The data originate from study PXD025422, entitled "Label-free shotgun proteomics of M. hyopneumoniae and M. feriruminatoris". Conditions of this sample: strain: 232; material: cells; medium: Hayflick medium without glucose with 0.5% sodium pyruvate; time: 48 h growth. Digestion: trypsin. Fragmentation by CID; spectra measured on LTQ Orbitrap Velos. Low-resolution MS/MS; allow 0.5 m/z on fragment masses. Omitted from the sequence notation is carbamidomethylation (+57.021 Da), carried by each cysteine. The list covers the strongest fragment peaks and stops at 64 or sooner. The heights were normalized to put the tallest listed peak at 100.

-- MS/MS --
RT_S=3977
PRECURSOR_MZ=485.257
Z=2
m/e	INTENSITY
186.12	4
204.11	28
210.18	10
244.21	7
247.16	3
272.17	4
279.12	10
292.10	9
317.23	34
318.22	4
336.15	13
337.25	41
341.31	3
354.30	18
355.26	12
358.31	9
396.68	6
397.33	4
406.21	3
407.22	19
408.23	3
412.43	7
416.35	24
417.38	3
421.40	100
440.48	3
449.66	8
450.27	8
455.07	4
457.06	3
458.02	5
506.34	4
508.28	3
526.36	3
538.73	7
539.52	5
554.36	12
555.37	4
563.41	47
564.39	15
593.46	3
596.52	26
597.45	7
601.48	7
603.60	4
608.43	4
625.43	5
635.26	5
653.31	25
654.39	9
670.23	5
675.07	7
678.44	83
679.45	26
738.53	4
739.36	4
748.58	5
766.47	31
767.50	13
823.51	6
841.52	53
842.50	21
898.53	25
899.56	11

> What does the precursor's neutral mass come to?
968.499 Da. Working: subtract the proton mass 1.00728 from the m/z, then multiply by 2.

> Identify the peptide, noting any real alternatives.
AGYDFVIGK
Confidence: high

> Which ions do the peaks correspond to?
204.11 → y2
317.23 → y3
416.35 → y4
563.41 → y5
678.44 → y6
841.52 → y7
421.40 → y7++
898.53 → y8
292.10 → b3
407.22 → b4
554.36 → b5
653.31 → b6
766.47 → b7
186.12 → y2-H2O
635.26 → b6-H2O
408.23 → b4 isotope
417.38 → y4 isotope
555.37 → b5 isotope
564.39 → y5 isotope
654.39 → b6 isotope
679.45 → y6 isotope
767.50 → b7 isotope
842.50 → y7 isotope
899.56 → y8 isotope

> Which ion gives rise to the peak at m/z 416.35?
The identity of the m/z 416.35 peak is y4: the last 4 residues (VIGK), charge 1+.

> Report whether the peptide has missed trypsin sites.
The peptide contains none.

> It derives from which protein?
Dihydrolipoyl dehydrogenase (pdhD, Q600F1, Mesomycoplasma hyopneumoniae), residues 518 to 526.